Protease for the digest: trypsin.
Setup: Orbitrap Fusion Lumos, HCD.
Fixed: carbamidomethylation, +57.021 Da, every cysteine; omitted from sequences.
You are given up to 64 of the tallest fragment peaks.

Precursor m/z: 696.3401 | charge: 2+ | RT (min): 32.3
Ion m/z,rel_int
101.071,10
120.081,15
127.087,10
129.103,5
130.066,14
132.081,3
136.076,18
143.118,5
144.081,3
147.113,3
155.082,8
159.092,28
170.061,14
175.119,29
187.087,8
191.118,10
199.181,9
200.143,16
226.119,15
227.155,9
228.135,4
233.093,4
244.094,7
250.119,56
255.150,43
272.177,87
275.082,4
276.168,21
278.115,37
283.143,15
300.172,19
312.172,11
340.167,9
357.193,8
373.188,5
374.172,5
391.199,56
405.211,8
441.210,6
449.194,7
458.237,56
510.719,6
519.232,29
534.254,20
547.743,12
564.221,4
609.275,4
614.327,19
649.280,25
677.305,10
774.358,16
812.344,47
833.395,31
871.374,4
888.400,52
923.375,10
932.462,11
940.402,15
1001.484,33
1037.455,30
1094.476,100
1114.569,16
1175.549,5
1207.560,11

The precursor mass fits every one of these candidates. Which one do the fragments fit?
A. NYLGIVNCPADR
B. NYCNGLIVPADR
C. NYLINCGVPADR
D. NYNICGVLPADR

NYLINCGVPADR, option C. Totals of matched b and y ions: 6 for A, 4 for B, 9 for C and 4 for D.

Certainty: high
Peak labels:
ion	m/z
imm(Y)	136.076
y1	175.119
a2	250.119
b2	278.115
b3-H2O	373.188
b3-NH3	374.172
b3	391.199
y4-NH3	441.210
y4	458.237
y6	614.327
y7	774.358
y8-NH3	871.374
y8	888.400
y9	1001.484
y10	1114.569
Looks chimeric with: WLGPQYDEETR (2+, m/z 697.32): y2 276.168, b2 300.172, b3 357.193, y3 405.211, y4 534.254, y5 649.280, y6 812.344, y7 940.402, y8 1037.455, y9 1094.476, y10 1207.560